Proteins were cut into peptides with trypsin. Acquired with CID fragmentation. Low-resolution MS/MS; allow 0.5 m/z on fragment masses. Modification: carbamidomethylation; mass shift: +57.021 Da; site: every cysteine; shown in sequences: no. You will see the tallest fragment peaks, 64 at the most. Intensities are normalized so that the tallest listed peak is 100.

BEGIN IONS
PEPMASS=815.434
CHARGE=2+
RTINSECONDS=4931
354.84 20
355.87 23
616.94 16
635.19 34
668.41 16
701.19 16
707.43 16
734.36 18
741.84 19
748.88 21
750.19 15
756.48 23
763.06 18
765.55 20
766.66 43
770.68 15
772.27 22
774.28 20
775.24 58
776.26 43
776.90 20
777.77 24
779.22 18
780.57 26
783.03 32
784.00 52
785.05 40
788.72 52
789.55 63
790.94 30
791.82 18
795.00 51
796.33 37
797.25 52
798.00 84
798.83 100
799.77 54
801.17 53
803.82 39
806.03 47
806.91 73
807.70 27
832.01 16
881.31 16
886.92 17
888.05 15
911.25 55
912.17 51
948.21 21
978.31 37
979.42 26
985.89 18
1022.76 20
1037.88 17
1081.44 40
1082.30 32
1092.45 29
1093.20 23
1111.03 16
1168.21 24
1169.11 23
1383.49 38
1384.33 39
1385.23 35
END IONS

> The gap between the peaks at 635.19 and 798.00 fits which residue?
A gap of 162.81 fits tyrosine (Y), residue mass 163.06.

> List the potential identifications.
VM(+15.99)GGTSGIIYDILFK (firm, 99%)

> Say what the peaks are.
635.19 [y5], 701.19 [b8-H2O], 798.00 [y6], 806.03 [p-H2O++], 911.25 [y7], 1081.44 [y9], 1082.30 [y9 isotope], 1092.45 [b11-H2O], 1383.49 [y13], 1384.33 [y13 isotope]